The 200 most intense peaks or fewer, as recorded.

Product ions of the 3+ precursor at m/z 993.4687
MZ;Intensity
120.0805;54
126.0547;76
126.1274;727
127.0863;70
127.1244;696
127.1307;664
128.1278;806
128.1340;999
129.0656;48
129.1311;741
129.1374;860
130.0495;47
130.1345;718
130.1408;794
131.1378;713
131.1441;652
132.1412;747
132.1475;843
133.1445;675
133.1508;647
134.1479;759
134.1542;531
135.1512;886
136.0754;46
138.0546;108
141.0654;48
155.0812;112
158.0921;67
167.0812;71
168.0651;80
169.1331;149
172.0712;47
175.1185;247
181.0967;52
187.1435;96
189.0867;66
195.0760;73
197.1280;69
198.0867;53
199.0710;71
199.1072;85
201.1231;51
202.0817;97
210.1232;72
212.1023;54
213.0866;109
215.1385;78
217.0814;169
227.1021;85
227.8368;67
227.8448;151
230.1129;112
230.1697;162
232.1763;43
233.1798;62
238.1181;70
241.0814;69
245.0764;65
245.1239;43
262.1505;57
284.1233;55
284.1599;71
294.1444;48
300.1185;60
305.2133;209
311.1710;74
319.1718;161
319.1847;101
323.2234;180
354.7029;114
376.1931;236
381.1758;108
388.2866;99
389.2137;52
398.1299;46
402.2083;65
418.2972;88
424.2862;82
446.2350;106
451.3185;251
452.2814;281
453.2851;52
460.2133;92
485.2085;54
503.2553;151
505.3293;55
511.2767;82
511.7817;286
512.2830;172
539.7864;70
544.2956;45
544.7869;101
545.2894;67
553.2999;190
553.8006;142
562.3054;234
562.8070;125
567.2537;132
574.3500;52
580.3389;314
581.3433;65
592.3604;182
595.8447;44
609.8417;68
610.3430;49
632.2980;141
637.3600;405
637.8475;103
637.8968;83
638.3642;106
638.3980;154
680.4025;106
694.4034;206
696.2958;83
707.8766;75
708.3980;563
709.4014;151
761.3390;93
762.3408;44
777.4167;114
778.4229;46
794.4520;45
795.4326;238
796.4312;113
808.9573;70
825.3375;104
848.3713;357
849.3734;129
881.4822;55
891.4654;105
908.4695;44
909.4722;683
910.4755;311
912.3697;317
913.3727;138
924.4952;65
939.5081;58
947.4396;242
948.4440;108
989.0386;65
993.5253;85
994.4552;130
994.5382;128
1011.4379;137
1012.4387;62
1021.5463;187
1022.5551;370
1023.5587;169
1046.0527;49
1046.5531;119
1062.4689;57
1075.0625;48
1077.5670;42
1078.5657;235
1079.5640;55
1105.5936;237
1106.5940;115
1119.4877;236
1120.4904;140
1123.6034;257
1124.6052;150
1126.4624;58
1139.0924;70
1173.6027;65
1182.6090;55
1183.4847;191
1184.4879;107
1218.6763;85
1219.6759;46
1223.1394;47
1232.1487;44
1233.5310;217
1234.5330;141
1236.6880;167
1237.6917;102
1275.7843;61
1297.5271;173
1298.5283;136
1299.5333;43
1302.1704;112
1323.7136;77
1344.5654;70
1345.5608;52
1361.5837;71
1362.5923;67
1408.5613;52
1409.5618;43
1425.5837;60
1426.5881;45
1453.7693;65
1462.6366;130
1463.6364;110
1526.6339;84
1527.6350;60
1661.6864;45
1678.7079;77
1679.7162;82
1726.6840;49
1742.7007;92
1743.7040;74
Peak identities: 128.1340 = reporter, 135.1512 = reporter, 129.1374 = reporter, 132.1475 = reporter, 128.1278 = reporter, 130.1408 = reporter, 134.1479 = reporter, 132.1412 = reporter, 129.1311 = reporter, 126.1274 = reporter, 130.1345 = reporter, 131.1378 = reporter, 127.1244 = reporter, 909.4722 = b6, 133.1445 = reporter, 127.1307 = reporter, 131.1441 = reporter, 133.1508 = reporter, 708.3980 = b4, 134.1542 = reporter, 637.3600 = b3, 1022.5551 = b7, 848.3713 = y8-CH4SO, 912.3697 = y8, 580.3389 = b2, 910.4755 = b6 13C, 452.2814 = b1, 1123.6034 = b8, 175.1185 = y1, 947.4396 = y9-CH4SO, 795.4326 = b5, 1105.5936 = b8-H2O, 1119.4877 = y11-CH4SO, 1233.5310 = y12-CH4SO, 305.2133 = tag ion, 1183.4847 = y11, 1297.5271 = y12, 1023.5587 = b7 13C, 1236.6880 = b9, 319.1718 = y3, 503.2553 = y5-CH4SO, 709.4014 = b4 13C, 1124.6052 = b8 13C, 632.2980 = y6-CH4SO, 1234.5330 = y12-CH4SO 13C, 1120.4904 = y11-CH4SO 13C, 913.3727 = y8 13C, 1011.4379 = y9, 1298.5283 = y12 13C, 567.2537 = y5, 1462.6366 = y14-CH4SO, 849.3734 = y8-CH4SO 13C, 1106.5940 = b8-H2O 13C, 777.4167 = b5-H2O, 796.4312 = b5 13C, 1463.6364 = y14-CH4SO 13C, 948.4440 = y9-CH4SO 13C, 1184.4879 = y11 13C, 680.4025 = a4, 638.3642 = b3 13C, 891.4654 = b6-H2O, 825.3375 = y7, 1237.6917 = b9 13C, 761.3390 = y7-CH4SO, 1742.7007 = y16, 1218.6763 = b9-H2O, 1526.6339 = y14, 696.2958 = y6, 1679.7162 = y16-CH4SO 13C, 424.2862 = a1, 1678.7079 = y16-CH4SO, 1323.7136 = b10, 1743.7040 = y16 13C, 1361.5837 = y13-CH4SO, 158.0921 = y1-NH3, 1362.5923 = y13-CH4SO 13C, 402.2083 = y4-CH4SO, 581.3433 = b2 13C, 1012.4387 = y9 13C, 1425.5837 = y13, 1527.6350 = y14 13C, 1126.4624 = y10, 1062.4689 = y10-CH4SO, 262.1505 = y2, 881.4822 = a6, 120.0805 = F immonium, 1408.5613 = y13-NH3, 453.2851 = b1 13C, 778.4229 = b5-H2O 13C, 1219.6759 = b9-H2O 13C, 1426.5881 = y13 13C, 762.3408 = y7-CH4SO 13C, 245.1239 = y2-NH3, 1299.5333 = y12 13C2, 1409.5618 = y13-NH3 13C
Peptide call: (tmtpro)-FQGASNLTLSETQNGDVSEETM(ox)GSR - firm, 99%
Theoretical neutral mass: 2977.3896 Da
Explained intensity: 72%
Bonds covered: 23 of 24
Protein: ATP-dependent RNA helicase DDX18 (DDX18, Q9NVP1)
Organism: Homo sapiens
Precursor neutral mass: 2977.384 Da
Order not fixed by the main ion series: T21-M22

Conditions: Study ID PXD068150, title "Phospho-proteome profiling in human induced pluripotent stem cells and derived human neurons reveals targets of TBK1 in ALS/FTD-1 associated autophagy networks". Taxon: Homo sapiens. Experimental condition: method: TMTpro 18-plex, Orbitrap HCD MS2. Digestion enzyme: trypsin. Fragmentation was done with HCD.